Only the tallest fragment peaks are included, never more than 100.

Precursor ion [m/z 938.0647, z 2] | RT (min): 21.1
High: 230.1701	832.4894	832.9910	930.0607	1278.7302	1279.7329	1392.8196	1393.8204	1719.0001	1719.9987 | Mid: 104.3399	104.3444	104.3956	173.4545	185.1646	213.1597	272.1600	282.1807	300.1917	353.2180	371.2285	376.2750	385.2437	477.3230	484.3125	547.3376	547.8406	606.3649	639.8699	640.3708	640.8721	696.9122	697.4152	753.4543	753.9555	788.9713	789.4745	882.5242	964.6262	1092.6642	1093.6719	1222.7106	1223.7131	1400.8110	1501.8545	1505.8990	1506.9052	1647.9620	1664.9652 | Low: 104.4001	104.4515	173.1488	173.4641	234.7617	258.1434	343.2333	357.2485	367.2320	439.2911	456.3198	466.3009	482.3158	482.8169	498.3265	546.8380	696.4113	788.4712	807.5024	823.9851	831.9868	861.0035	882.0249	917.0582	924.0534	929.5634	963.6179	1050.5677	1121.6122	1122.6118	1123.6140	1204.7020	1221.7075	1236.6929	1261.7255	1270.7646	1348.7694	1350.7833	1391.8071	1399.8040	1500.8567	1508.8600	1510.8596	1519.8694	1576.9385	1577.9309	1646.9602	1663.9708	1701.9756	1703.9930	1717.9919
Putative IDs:
- LVSALIGEEK[TMT6plex]ETK[TMT6plex] (very strong)
Chemical formula: C78[13C]8H149N17[15N]2O26; Calculated mass: 1874.1130 Da; Mass error: +1.0 ppm; Explained intensity: 25%; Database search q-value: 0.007; Protein match: A-kinase anchor protein 4 (AKAP4, Q5JQC9); Organism: Homo sapiens; Observed mass: 1874.115 Da; Order taken from the database: L1-V2
Peak annotations: [(230.1701, "cleaved tag"), (1278.7302, "y7"), (371.2285, "b4"), (353.2180, "b4-18"), (477.3230, "y2"), (213.1597, "b2"), (484.3125, "b5"), (185.1646, "a2"), (376.2750, "y1"), (272.1600, "int(SAL)"), (385.2437, "int(SALI)"), (300.1917, "b3"), (282.1807, "b3-18"), (606.3649, "y3"), (1092.6642, "y5"), (639.8699, "y7(2+)"), (1391.8071, "y8"), (456.3198, "a5"), (963.6179, "y4"), (696.4113, "y8(2+)"), (258.1434, "int(VSA)"), (466.3009, "b5-18"), (343.2333, "a4"), (788.4712, "y10(2+)"), (831.9868, "y11(2+)"), (1221.7075, "y6")]

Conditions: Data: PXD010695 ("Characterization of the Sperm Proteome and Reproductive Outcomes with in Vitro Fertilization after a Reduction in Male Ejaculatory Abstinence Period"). The biological source of the sample is Homo sapiens. Experimental condition: material: sperm from semen; clinical group: normal. enzyme=trypsin. Which instrument and fragmentation? Orbitrap Fusion and HCD.